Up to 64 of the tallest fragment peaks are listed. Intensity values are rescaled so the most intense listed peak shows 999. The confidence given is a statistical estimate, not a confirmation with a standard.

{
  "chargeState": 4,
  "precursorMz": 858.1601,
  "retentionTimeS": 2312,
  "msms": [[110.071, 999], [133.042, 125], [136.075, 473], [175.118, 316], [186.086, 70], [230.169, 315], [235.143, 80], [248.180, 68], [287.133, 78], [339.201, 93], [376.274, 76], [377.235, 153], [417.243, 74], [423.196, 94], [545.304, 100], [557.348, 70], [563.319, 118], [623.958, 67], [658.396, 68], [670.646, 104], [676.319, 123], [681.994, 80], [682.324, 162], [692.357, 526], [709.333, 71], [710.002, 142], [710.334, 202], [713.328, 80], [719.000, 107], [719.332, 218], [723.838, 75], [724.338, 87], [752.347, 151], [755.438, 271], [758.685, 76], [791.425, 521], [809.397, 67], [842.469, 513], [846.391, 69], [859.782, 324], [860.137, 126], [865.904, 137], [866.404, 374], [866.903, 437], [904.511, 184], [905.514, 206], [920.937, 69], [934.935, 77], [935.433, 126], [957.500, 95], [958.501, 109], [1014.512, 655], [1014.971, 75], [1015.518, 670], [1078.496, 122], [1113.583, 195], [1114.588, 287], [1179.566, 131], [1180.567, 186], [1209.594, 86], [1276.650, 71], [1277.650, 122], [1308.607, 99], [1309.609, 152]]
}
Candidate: [+229.1629]-FWEVIC[+57.0215]DEHGIDHTGQYVGDSPLQLER
Assignment confidence: 99%
Also possible: n/a
Molecular formula: C149[13C]4H226N39[15N]O48S
Error: -5.4 ppm
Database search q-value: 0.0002
Precursor neutral mass: 3428.611 Da
Order not fixed by the main ion series: C6-D7, H9-D12, H13-Q16, P22-L23, L25-E26
Labelled peaks:
  110.071 imm H
  133.042 imm C(cam)
  136.075 imm Y
  175.118 y_1
  186.086 internal-GQ
  230.169 tag ion
  287.133 y_2-NH3
  339.201 internal-PLQ
  377.235 b_1
  417.243 y_3
  423.196 internal-HGID
  545.304 y_4
  563.319 b_2
  692.357 b_3
  755.438 y_6
  791.425 b_4
  842.469 y_7
  865.904 b_12++
  904.511 b_5
  905.514 b_5 M+1
  957.500 y_8
  958.501 y_8 M+1
  1014.512 y_9
  1015.518 y_9 M+1
  1113.583 y_10
  1179.566 b_7
  1180.567 b_7 M+1
  1276.650 y_11
  1308.607 b_8
  1309.609 b_8 M+1

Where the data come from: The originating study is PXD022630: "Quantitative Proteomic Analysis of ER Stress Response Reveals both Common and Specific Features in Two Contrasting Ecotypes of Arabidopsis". Sample origin: Arabidopsis thaliana. Conditions of this sample: material: whole seedlings. Peptides were produced with trypsin as the protease. Fragmentation by HCD; spectra measured on Q Exactive.